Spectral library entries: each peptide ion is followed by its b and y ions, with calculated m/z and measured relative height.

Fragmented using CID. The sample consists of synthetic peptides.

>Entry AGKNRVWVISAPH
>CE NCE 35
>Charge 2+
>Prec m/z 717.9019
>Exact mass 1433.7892
|mz|rel. int. (%)|ion|
|---:|---:|---:|
|253.1295|67|y2|
|257.1608|1|b3|
|312.1792|1|y6++|
|324.1666|4|y3|
|371.2037|12|b4|
|405.2189|1|y7++|
|406.7299|1|b7++|
|411.1987|17|y4|
|456.2641|4|b8++|
|524.2827|28|y5|
|527.3049|6|b5|
|556.3222|2|b10++|
|589.8251|2|y10++|
|591.8408|8|b11++|
|623.3511|8|y6|
|626.3733|7|b6|
|640.3671|15|b12++|
|682.3833|19|y12++|
|809.4304|4|y7|
|812.4526|9|b7|
|908.4988|2|y8|
|911.5210|20|b8|
|1024.6051|39|b9|
|1064.6000|1|y9|
|1111.6371|8|b10|
|1178.6429|1|y10|
|1182.6742|100|b11|
|1279.7269|3|b12|

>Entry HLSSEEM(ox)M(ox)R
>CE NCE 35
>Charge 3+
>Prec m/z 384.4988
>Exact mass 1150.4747
|mz|rel. int. (%)|ion|
|---:|---:|---:|
|161.5808|1|y2++|
|175.1190|13|y1|
|213.1108|2|b4++|
|235.0985|34|y3++|
|251.1503|6|b2|
|277.6321|26|b5++|
|299.6198|70|y4++|
|322.1544|51|y2|
|338.1823|20|b3|
|342.1534|40|b6++|
|364.1411|9|y5++|
|415.6711|42|b7++|
|425.2143|35|b4|
|451.1731|3|y7++|
|469.1898|100|y3|
|489.1888|26|b8++|
|554.2569|91|b5|
|598.2324|62|y4|
|683.2995|14|b6|
|727.2750|1|y5|
|830.3349|1|b7|

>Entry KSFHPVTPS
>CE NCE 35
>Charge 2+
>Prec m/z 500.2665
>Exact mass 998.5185
|mz|rel. int. (%)|ion|
|---:|---:|---:|
|203.1026|93|y2|
|216.1343|1|b2|
|299.1608|4|b5++|
|304.1503|40|y3|
|319.1689|1|y6++|
|348.6950|2|b6++|
|363.2027|2|b3|
|392.7030|1|y7++|
|399.2189|9|b7++|
|403.2187|5|y4|
|436.2191|7|y8++|
|447.7452|65|b8++|
|500.2616|1|b4|
|500.2715|1|y5|
|597.3143|5|b5|
|637.3304|4|y6|
|696.3828|42|b6|
|784.3988|4|y7|
|797.4304|100|b7|
|871.4308|15|y8|
|894.4832|2|b8|

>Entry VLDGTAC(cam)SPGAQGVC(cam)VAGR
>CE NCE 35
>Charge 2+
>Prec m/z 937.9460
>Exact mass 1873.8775
|mz|rel. int. (%)|ion|
|---:|---:|---:|
|303.1775|5|y3|
|328.1867|1|b3|
|385.2082|1|b4|
|402.2459|3|y4|
|459.2347|1|y9++|
|486.2558|2|b5|
|536.2719|2|y11++|
|557.2930|5|b6|
|562.2766|29|y5|
|579.7878|1|y12++|
|661.3450|4|y6|
|695.3217|6|y14++|
|717.3236|6|b7|
|718.3665|31|y7|
|745.8456|2|y15++|
|774.3563|11|y16++|
|804.3557|11|b8|
|831.8698|14|y17++|
|846.4250|18|y8|
|888.4118|3|y18++|
|901.4084|2|b9|
|917.4622|5|y9|
|958.4299|1|b10|
|974.4836|6|y10|
|1029.4669|6|b11|
|1071.5364|100|y11|
|1157.5255|10|b12|
|1158.5684|49|y12|
|1214.5470|1|b13|
|1313.6155|11|b14|
|1318.5991|27|y13|
|1389.6362|13|y14|
|1473.6461|2|b15|
|1490.6838|1|y15|
|1547.7053|1|y16|
|1572.7145|5|b16|
|1643.7516|5|b17|
|1662.7323|1|y17|
|1700.7731|1|b18|

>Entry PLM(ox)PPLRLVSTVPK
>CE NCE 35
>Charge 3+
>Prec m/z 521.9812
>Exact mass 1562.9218
|mz|rel. int. (%)|ion|
|---:|---:|---:|
|147.1128|1|y1|
|172.1206|1|y3++|
|211.1441|13|b2|
|222.6445|1|y4++|
|244.1656|22|y2|
|266.1605|1|y5++|
|343.2340|1|y3|
|358.1795|23|b3|
|372.2367|1|y7++|
|411.2387|2|b7++|
|444.2816|1|y4|
|450.2873|1|y8++|
|455.2323|1|b4|
|467.7808|3|b8++|
|531.3137|2|y5|
|552.2850|1|b5|
|555.3557|2|y10++|
|560.8310|3|b10++|
|603.8821|66|y11++|
|611.3549|9|b11++|
|630.3821|1|y6|
|660.8890|8|b12++|
|665.3691|1|b6|
|677.3998|100|y12++|
|709.4154|1|b13++|
|733.9418|31|y13++|
|743.4662|1|y7|
|821.4702|1|b7|
|899.5673|1|y8|
|934.5543|1|b8|
|1012.6514|1|y9|
|1033.6227|1|b9|
|1109.7041|1|y10|
|1120.6547|1|b10|
|1206.7568|1|y11|
|1221.7024|1|b11|
|1320.7708|1|b12|

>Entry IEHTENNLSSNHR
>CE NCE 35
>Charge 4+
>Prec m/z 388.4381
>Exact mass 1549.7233
|mz|rel. int. (%)|ion|
|---:|---:|---:|
|156.5926|1|y2++|
|175.1190|3|y1|
|190.6001|1|b3++|
|213.6140|1|y3++|
|238.4612|1|y6+++|
|241.1239|1|b4++|
|243.1339|1|b2|
|257.1300|5|y4++|
|276.4755|1|y7+++|
|300.6461|53|y5++|
|305.6452|10|b5++|
|312.1779|4|y2|
|314.4898|2|y8+++|
|357.1881|28|y6++|
|357.5040|28|y9+++|
|362.6667|8|b6++|
|380.1928|100|b3|
|391.1865|1|y10+++|
|414.2096|13|y7++|
|419.6881|14|b7++|
|426.2208|7|y3|
|436.8728|6|y11+++|
|459.5445|2|b12+++|
|471.2310|19|y8++|
|476.2302|7|b8++|
|479.8870|41|y12+++|
|481.2405|2|b4|
|513.2528|12|y4|
|519.7462|1|b9++|
|535.7523|2|y9++|
|563.2622|1|b10++|
|586.2762|3|y10++|
|600.2849|14|y5|
|610.2831|2|b5|
|713.3689|1|y6|
|719.3269|1|y12++|
|724.3260|2|b6|
|838.3690|6|b7|
|951.4531|1|b8|

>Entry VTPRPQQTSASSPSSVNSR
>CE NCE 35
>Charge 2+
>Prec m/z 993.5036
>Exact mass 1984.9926
|mz|rel. int. (%)|ion|
|---:|---:|---:|
|376.1939|6|y3|
|454.2773|10|b4|
|475.2623|3|y4|
|562.2944|9|y5|
|577.3016|5|b11++|
|590.2836|4|y12++|
|649.3264|5|y6|
|654.3129|2|y13++|
|669.3441|7|b13++|
|679.3886|1|b6|
|712.8600|9|b14++|
|718.3422|4|y14++|
|746.3792|52|y7|
|766.8686|14|y15++|
|805.9103|10|b16++|
|807.4471|20|b7|
|833.4112|22|y8|
|893.4456|45|y17++|
|908.4948|10|b8|
|920.4432|36|y9|
|943.9694|19|y18++|
|1066.5640|7|b10|
|1078.5123|33|y11|
|1153.5961|15|b11|
|1179.5601|29|y12|
|1240.6281|38|b12|
|1307.6187|7|y13|
|1424.7129|8|b14|
|1435.6771|4|y14|
|1511.7449|1|b15|
|1532.7300|100|y15|
|1610.8132|10|b16|
|1724.8562|5|b17|
|1811.8882|14|b18|

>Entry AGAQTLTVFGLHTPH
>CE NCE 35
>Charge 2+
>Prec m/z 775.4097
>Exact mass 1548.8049
|mz|rel. int. (%)|ion|
|---:|---:|---:|
|253.1295|21|y2|
|328.1616|6|b4|
|354.1772|5|y3|
|429.2092|3|b5|
|454.2429|4|y8++|
|491.2361|5|y4|
|542.2933|3|b6|
|561.3087|1|y10++|
|604.3202|4|y5|
|611.8326|3|y11++|
|643.3409|11|b7|
|649.3486|3|b13++|
|661.3416|16|y6|
|697.8750|4|b14++|
|711.3804|5|y13++|
|739.8912|7|y14++|
|808.4100|19|y7|
|889.4778|4|b9|
|907.4785|7|y8|
|946.4993|3|b10|
|1008.5261|21|y9|
|1059.5834|5|b11|
|1121.6102|7|y10|
|1196.6422|6|b12|
|1222.6578|6|y11|
|1297.6899|100|b13|
|1350.7164|1|y12|
|1394.7427|10|b14|
|1421.7535|1|y13|

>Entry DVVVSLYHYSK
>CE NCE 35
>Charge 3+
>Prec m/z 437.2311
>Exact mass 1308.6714
|mz|rel. int. (%)|ion|
|---:|---:|---:|
|147.1128|1|y1|
|199.1077|1|y3++|
|215.1026|11|b2|
|234.1448|1|y2|
|314.1711|3|b3|
|349.1689|1|y5++|
|397.2082|1|y3|
|405.7109|1|y6++|
|413.2395|1|b4|
|449.2269|4|y7++|
|457.2425|1|b8++|
|498.7611|22|y8++|
|500.2715|1|b5|
|534.2671|1|y4|
|548.2953|100|y9++|
|582.2902|1|b10++|
|613.3555|1|b6|
|697.3304|1|y5|
|776.4189|1|b7|
|810.4145|1|y6|
|897.4465|1|y7|
|913.4778|1|b8|
|996.5149|1|y8|